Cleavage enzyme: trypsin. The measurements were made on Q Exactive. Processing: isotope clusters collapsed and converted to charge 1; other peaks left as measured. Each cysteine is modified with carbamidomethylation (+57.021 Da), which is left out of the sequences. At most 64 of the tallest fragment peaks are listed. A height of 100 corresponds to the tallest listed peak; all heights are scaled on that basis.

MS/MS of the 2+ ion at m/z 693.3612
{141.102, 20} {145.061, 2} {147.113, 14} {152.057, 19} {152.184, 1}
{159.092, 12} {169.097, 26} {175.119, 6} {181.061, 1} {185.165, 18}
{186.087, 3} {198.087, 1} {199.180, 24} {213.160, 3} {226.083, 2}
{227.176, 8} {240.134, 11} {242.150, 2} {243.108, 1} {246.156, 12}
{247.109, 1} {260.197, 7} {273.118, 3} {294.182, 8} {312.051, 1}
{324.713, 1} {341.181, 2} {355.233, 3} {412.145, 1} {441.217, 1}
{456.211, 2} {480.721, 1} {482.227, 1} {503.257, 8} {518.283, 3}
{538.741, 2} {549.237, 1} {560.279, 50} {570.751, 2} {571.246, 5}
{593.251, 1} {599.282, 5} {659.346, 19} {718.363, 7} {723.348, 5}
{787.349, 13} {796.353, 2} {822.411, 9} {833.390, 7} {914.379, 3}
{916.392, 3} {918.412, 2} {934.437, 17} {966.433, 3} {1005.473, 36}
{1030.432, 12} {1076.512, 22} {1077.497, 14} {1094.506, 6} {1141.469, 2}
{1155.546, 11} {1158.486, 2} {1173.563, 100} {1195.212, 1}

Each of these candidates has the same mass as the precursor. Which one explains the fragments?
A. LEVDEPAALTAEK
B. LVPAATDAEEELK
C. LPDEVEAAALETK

B
Matched b and y ions stand at 1 for A, 10 for B and 1 for C.

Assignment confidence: firm, 99%
Ion assignments: 141.102 int PA-CO; 147.113 y1; 169.097 int PA; 185.165 a2; 213.160 b2; 240.134 int PAA; 260.197 y2; 341.181 int PAAT; 456.211 int PAATD; 518.283 y4; 718.363 y6; 833.390 y7; 934.437 y8; 1005.473 y9; 1076.512 y10; 1155.546 y11-H2O; 1173.563 y11